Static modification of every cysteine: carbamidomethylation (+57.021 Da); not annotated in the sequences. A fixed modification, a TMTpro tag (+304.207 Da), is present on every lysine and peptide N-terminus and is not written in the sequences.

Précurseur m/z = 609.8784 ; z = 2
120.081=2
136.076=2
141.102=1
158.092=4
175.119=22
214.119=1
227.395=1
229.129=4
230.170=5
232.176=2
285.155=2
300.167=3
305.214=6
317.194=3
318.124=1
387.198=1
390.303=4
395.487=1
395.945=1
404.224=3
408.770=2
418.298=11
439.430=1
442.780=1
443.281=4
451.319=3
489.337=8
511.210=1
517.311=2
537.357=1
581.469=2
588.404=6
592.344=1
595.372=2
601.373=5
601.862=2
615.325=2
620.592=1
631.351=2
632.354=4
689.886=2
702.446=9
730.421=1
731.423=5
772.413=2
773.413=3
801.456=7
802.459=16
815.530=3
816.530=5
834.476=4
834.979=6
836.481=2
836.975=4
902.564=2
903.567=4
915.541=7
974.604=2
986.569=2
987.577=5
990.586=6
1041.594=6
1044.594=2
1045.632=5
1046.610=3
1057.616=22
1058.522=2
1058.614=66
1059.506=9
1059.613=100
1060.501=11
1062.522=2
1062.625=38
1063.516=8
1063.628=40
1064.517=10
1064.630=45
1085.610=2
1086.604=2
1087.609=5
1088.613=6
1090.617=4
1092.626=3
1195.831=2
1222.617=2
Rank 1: LAVNISAAR
Certainty: 0.99
Precursor error: +0.5 ppm
Intensity explained: 16%
Bonds covered: 7 of 8
Protein: T-complex protein 1 subunit zeta (Cct6a, P80317)
Protein positions: 20-28
Species: Mus musculus
Residues the ladder does not order: none
Annotation:
y1 175.119
y3 317.194
y4 404.224
y5 517.311
y6 631.351
y7 730.421
y8 801.456
b1 418.298
b2 489.337
b3 588.404
b4 702.446
b5 815.530
b6 902.564
y1-17 158.092
y2-17 229.129
y3-17 300.167
y4-17 387.198
a1 390.303
intact tag 305.214

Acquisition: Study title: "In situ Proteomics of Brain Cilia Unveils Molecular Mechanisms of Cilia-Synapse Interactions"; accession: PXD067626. The sample under study is from Mus musculus. Recorded for this sample: extract: streptavidin-enriched biotinylated proteins; fraction: fraction 9. The protease here was trypsin. Frag. method: HCD.